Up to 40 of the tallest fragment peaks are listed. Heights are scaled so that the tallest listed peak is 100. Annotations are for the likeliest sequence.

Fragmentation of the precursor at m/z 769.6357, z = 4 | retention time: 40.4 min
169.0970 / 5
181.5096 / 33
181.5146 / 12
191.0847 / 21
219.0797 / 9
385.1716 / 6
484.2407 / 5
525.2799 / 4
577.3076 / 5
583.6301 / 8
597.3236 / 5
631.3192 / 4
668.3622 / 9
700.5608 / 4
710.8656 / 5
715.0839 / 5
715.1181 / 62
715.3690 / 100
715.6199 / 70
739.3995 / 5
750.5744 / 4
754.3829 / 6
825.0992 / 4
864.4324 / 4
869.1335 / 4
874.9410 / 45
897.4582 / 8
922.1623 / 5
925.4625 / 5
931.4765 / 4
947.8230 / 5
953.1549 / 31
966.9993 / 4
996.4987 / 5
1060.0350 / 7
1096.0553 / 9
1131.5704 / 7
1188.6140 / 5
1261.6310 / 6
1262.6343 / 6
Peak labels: 577.3076 (y5), 864.4324 (y7 +WT), 525.2799 (y9++ +GK), 1261.6310 (y11 +PD), 631.3192 (y11++), 874.9410 (y15++), 583.6301 (y15+++), 931.4765 (y16++ +L), 966.9993 (y17++ +A), 1060.0350 (y19++ +GE), 754.3829 (y21+++ +AA), 825.0992 (y23+++ +VL), 953.1549 (y27+++), 715.1181 (y27++++), 219.0797 (b2 +SM), 191.0847 (a2), 385.1716 (PASE internal), 484.2407 (PASEV internal), 597.3236 (PASEVL internal), 715.3690 (y27++++ isotope), 715.6199 (y27++++ 2nd isotope), 1262.6343 (y11 isotope)
What it could be:
1) SMPASEVLAAGEALPDFKPDGKWTAPYAR, probability 0.90
Mods: none; Intensity explained: 76%; Protein: Uncharacterized protein (CHLRE_12g490500v5, A8ILP2); Species: Chlamydomonas reinhardtii; Observed mass: 3074.514 Da

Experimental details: The material is from Chlamydomonas reinhardtii. Recorded for this sample: strain: CC-4422 (dhc1b-3, mt+); genotype: dhc1b-3 temperature-sensitive dynein-2 heavy chain mutant; material: cilia; treatment: 34 °C for 10 hours, in situ DSSO cross-linking; medium: Tris-acetate-phosphate (TAP); extract: DSSO cross-linked peptides, size exclusion chromatography fraction; fraction: SEC A4. Digest: trypsin. Data were collected on Orbitrap Eclipse.